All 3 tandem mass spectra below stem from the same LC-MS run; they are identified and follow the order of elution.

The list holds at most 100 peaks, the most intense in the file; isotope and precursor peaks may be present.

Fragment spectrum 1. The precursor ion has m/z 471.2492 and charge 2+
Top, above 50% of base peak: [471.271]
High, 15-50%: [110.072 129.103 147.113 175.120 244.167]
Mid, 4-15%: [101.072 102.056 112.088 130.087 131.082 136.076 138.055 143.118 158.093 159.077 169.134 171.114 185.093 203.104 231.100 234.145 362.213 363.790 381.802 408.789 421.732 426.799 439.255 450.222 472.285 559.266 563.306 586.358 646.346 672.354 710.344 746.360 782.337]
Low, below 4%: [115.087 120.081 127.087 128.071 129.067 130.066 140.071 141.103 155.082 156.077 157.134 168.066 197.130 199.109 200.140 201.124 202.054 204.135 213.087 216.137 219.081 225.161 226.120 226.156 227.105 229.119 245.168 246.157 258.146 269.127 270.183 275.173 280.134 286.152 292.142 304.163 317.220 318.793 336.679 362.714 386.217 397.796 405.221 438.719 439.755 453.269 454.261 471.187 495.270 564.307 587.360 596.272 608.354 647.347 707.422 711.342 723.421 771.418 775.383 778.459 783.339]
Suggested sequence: AM(+15.99)HPTLAGK
Posterior probability: 99%
Modifications: oxidation on M2; Calculated monoisotopic mass: 940.4800 Da; Backbone bonds with an ion: 5 of 8; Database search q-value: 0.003
Fragment annotation: Imm-H 110.07 | y1-H2O 129.10 | y1-NH3 130.09 | y1 147.11 | b2-CH4SO 155.08 | y2 204.14 | b2 219.08 | y3-NH3 258.15 | y3 275.17 | b3-CH4SO 292.14 | y7 2+ 362.21 | y7 2+ isotope 362.71 | y6 586.36 | y6 isotope 587.36 | y7 723.42

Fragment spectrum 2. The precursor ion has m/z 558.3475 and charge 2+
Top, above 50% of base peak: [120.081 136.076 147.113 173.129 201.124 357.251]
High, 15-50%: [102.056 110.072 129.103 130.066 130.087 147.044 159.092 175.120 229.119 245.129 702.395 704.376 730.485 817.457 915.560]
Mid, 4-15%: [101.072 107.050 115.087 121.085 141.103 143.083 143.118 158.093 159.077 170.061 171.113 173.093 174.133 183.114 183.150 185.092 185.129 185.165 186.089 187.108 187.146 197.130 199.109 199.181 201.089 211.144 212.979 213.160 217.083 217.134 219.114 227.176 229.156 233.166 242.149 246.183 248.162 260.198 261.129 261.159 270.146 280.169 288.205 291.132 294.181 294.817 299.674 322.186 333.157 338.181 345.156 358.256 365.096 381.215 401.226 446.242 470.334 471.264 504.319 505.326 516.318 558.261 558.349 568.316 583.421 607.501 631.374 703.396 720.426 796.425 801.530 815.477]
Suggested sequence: SLNAFLLPIK
Posterior probability: 99%
Modifications: none; Calculated monoisotopic mass: 1114.6750 Da; Backbone bonds with an ion: 8 of 9; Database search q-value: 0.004; Taxon: Homo sapiens
Fragment annotation: Imm-F 120.08 | Imm-F isotope 121.09 | y1-H2O 129.10 | y1-NH3 130.09 | y1 147.11 | a2 173.13 | a2 isotope 174.13 | b2-H2O 183.11 | b2 201.12 | y2 260.20 | int NAF 333.16 | y3 357.25 | y3 isotope 358.26 | int LNAF 446.24 | y4 470.33 | precursor 2+ 558.35 | y5 583.42 | y6 730.49 | y7 801.53 | y8 915.56

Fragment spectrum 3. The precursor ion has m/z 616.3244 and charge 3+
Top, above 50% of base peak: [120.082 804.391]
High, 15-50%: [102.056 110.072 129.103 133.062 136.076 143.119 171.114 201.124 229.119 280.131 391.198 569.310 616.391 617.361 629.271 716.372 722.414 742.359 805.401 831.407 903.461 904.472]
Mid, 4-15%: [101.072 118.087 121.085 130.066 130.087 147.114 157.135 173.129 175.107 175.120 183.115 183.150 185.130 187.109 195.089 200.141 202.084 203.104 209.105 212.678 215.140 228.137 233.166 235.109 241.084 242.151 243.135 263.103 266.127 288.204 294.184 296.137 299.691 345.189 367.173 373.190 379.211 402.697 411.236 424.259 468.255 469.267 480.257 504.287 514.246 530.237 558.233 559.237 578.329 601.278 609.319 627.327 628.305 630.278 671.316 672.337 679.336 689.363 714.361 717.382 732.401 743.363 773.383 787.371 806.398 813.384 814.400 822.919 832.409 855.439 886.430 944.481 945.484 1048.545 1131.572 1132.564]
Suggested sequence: KFDLGQDVIDFTGHALA
Posterior probability: 90%
Modifications: none; Calculated monoisotopic mass: 1845.9261 Da; Backbone bonds with an ion: 12 of 16; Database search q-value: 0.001
Fragment annotation: Imm-Q 101.07 | Imm-H 110.07 | Imm-F 120.08 | Imm-F isotope 121.09 | y2-H2O 185.13 | int GHA 266.13 | int TGH 296.14 | b6 2+ 345.19 | int TGHA 367.17 | b3-H2O 373.19 | int GHAL 379.21 | b3 391.20 | b7 2+ 402.70 | y4 411.24 | y5 468.26 | b4 504.29 | y6 569.31 | y13 2+ 672.34 | b6 689.36 | y7 716.37 | b14 2+ 787.37 | b7 804.39 | b7 isotope 805.40 | b7 2nd isotope 806.40 | y8-H2O 813.38 | b15-NH3 2+ 814.40 | b15 2+ 822.92 | y8 831.41 | y8 isotope 832.41 | b8-NH3 886.43 | b8 903.46 | b8 isotope 904.47 | y9 944.48 | y9 isotope 945.48 | b10 1131.57

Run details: The sample was sourced from Homo sapiens. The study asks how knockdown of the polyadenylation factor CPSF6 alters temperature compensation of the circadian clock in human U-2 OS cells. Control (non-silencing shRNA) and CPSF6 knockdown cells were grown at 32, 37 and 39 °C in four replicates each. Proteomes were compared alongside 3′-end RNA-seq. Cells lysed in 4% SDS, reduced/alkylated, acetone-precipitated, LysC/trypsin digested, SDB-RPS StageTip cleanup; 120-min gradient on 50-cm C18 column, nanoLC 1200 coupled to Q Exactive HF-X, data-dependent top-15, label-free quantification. Conditions of this sample: strain: U-2 OS; material: cells. The protein sample was treated with trypsin for digestion. Note that fragmentation was by HCD.